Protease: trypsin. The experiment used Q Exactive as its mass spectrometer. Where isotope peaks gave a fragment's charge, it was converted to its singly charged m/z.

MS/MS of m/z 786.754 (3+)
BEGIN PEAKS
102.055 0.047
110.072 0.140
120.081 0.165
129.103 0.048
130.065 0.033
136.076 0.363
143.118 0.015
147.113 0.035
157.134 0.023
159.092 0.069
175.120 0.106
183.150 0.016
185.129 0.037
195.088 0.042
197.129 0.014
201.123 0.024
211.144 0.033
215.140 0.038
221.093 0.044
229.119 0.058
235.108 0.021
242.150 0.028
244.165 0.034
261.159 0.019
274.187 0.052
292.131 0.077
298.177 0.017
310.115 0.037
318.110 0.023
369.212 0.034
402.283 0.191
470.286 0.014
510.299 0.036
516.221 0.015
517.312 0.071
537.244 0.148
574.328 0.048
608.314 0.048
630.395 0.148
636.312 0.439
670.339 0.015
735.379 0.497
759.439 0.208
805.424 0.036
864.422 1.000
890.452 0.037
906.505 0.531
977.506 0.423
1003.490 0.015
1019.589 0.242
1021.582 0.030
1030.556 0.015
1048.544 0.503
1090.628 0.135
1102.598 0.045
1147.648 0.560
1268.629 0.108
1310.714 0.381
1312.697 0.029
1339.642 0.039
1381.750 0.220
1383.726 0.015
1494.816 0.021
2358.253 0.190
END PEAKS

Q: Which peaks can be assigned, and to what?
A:
- 175.120: y1
- 274.187: y2
- 402.283: y3
- 517.312: y4
- 630.395: y5
- 759.439: y6
- 906.505: y7
- 1019.589: y8
- 510.299: y8^2
- 1090.628: y9
- 1147.648: y10
- 574.328: y10^2
- 1310.714: y11
- 1381.750: y12
- 195.088: b2
- 310.115: b3
- 537.244: b5
- 636.312: b6
- 735.379: b7
- 864.422: b8
- 977.506: b9
- 1048.544: b10
- 1268.629: b12
- 670.339: b13^2
- 608.314: a6
- 2358.253: precursor
- 157.134: int. IA-CO
- 185.129: int. IA
- 201.123: int. DL-CO
- 221.093: int. YG
- 229.119: int. DL
- 235.108: int. AY
- 242.150: int. GAL
- 261.159: int. LF
- 292.131: int. AYG
- 102.055: imm E
- 110.072: imm H
- 120.081: imm F
- 136.076: imm Y

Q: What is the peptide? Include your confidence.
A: HGDLNVVEIAYGALFELDKVR
ID confidence: 0.99